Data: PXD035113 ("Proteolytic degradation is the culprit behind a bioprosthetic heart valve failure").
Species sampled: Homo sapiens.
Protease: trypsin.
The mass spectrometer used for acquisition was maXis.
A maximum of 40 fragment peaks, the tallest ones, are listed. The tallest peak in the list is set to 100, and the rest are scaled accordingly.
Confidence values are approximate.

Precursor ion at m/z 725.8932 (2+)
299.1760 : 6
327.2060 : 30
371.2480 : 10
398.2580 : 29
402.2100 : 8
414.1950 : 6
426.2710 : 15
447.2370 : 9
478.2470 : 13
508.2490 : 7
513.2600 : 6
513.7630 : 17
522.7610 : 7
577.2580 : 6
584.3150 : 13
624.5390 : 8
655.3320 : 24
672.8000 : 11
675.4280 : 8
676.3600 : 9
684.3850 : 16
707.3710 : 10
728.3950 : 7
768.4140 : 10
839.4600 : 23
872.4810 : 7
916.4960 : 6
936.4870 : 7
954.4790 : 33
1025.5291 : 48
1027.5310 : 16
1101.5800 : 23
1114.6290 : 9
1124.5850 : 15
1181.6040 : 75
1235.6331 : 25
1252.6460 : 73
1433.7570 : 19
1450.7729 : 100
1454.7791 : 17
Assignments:
b(4) 327.21
b(5) 426.27
y(3) 447.24
y(9) 2+ 513.26
y(5) 655.33
y(13) 2+ 676.36
y(6) 768.41
y(7) 839.46
y(8) 954.48
y(9) 1025.53
b(12)-H2O 1114.63
y(10) 1124.59
y(11) 1181.60
y(12)-NH3 1235.63
y(12) 1252.65
prec 1450.77
Matches:
- VVAGVAN[Deamidated]ALAHKYH (confident, 99%)
Calculated mass: 1449.7728 Da
Explained intensity: 65%
Backbone bonds with an ion: 10 of 13
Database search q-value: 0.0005
Neutral mass: 1449.772 Da